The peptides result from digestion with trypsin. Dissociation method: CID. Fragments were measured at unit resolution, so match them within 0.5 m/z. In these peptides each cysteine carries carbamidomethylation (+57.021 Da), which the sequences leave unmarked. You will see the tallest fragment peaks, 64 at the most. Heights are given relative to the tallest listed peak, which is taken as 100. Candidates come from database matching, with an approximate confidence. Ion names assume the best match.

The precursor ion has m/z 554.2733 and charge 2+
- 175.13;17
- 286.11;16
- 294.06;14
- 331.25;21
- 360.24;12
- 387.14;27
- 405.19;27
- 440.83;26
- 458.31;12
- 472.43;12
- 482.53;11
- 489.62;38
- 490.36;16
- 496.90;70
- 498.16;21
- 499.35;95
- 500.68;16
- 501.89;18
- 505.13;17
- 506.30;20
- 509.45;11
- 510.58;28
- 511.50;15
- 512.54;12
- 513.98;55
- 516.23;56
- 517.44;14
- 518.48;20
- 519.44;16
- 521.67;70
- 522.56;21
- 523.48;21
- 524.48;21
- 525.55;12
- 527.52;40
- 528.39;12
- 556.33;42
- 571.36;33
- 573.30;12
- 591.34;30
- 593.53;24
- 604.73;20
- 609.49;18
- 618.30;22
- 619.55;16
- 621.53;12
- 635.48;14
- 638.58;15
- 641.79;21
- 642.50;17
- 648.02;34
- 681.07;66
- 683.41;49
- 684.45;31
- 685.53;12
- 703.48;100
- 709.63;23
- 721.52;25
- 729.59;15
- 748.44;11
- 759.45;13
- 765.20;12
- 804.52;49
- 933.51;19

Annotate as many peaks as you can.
[(175.13, "b2 or y1"), (286.11, "b3-18"), (331.25, "y3"), (387.14, "b4-18"), (405.19, "b4"), (499.35, "y5"), (556.33, "y6"), (703.48, "y7"), (759.45, "b8-18"), (804.52, "y8"), (933.51, "y9 or b10")]

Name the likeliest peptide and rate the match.
#1 SSETFGPAGVR: 99%

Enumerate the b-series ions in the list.
b4.

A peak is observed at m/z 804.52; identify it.
What appears at m/z 804.52 is y8, namely the last 8 residues (TFGPAGVR), charge 1+.

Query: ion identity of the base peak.
mz=703.48; ion=y7; description=the last 7 residues (FGPAGVR), charge 1+

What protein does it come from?
Bridge-like lipid transfer protein family member 1 (Bltp1, A2AAE1, Mus musculus), residues 2726 to 2736 (other genes whose proteins hold it: 2).